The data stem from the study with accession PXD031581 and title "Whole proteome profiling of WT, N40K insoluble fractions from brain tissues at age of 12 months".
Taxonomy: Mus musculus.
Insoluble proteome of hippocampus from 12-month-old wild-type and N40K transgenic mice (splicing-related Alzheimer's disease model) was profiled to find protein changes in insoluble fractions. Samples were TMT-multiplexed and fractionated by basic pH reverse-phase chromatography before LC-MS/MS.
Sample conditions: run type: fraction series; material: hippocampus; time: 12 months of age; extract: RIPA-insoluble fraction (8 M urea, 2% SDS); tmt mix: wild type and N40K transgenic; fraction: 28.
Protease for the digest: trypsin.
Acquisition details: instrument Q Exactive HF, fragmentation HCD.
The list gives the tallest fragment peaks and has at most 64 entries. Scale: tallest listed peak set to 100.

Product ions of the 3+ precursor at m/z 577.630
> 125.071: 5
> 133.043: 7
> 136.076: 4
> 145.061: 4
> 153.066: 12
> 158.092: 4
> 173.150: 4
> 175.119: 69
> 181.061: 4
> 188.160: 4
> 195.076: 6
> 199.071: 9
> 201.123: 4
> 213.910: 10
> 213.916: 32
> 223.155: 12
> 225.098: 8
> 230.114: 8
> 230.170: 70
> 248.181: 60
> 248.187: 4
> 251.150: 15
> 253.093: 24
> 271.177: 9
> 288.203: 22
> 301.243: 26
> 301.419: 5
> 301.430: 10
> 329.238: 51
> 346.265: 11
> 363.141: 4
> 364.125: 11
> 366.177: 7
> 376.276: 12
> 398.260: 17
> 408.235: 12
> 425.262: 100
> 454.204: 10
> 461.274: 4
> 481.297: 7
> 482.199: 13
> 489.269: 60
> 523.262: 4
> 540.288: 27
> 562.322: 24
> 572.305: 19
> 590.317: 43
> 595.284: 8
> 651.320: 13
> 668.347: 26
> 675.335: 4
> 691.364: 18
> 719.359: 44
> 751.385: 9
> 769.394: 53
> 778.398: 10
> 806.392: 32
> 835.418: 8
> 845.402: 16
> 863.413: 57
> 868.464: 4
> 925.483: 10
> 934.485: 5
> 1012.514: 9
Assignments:
- y3, 425.26
- cleaved tag, 230.17
- y1, 175.12
- b2, 489.27
- b6, 863.41
- y6, 769.39
- b1, 329.24
- b4, 719.36
- b3, 590.32
- b5, 806.39
- y4, 540.29
- a1, 301.24
- y5, 668.35
- a3, 562.32
- int DH, 253.09
- y2, 288.20
- b3-H2O, 572.31
- a4, 691.36
- b6-H2O, 845.40
- int HI, 251.15
- int TQDH, 482.20
- y5-NH3, 651.32
- y3-NH3, 408.24
- int HI-CO, 223.16
- a5, 778.40
- y8, 925.48
- y9, 1012.51
- y2-NH3, 271.18
- y6-H2O, 751.39
- a6, 835.42
- int TQ, 230.11
- int DH-CO, 225.10
- imm C(cam), 133.04
- int DHI, 366.18
- y4-NH3, 523.26
- a2, 461.27
- y1-NH3, 158.09
- y7, 868.46
- int SG, 145.06
- int VT, 201.12
What it could be:
#1 (+229.16)-VC(+57.02)TESGVTQDHIR 99%
Bond coverage: 12 of 12 | Source protein: Myotubularin-related protein 13 (Sbf2, E9PXF8) | Protein positions: 824-836 | Organism: Mus musculus | Neutral mass: 1729.868 Da | Order not shown by the fragments: none